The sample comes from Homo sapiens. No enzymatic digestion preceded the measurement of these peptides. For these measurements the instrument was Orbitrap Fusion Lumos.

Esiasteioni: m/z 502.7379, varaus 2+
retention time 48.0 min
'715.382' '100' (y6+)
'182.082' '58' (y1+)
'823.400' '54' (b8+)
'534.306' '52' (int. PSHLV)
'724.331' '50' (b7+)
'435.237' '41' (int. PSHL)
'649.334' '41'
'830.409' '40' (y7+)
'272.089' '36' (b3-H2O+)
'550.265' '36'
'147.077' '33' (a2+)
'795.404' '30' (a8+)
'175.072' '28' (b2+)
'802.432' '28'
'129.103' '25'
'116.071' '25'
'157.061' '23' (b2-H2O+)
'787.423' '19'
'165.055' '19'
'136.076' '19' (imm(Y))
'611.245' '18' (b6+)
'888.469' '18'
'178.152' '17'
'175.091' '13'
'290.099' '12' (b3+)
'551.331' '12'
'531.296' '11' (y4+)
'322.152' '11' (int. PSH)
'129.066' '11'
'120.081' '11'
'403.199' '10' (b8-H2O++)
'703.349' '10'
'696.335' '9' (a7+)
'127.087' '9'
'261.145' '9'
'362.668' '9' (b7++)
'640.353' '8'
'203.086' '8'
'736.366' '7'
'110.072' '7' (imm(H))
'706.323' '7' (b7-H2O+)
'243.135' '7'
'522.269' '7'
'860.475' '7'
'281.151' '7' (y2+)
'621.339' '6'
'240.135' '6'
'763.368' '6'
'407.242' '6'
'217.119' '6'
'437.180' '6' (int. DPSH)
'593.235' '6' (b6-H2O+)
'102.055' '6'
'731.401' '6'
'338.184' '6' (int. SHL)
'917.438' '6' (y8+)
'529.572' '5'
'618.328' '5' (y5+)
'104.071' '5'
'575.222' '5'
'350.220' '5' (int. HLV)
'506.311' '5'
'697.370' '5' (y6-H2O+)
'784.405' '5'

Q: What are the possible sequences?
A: SSDPSHLVY 0.99

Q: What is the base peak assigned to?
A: m/z 715.382, ion y6+, the last 6 residues (PSHLVY), charge 1+.

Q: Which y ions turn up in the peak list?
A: y1, y2, y4, y5, y6, y7 and y8.

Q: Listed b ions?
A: b2, b3, b6, b7 and b8.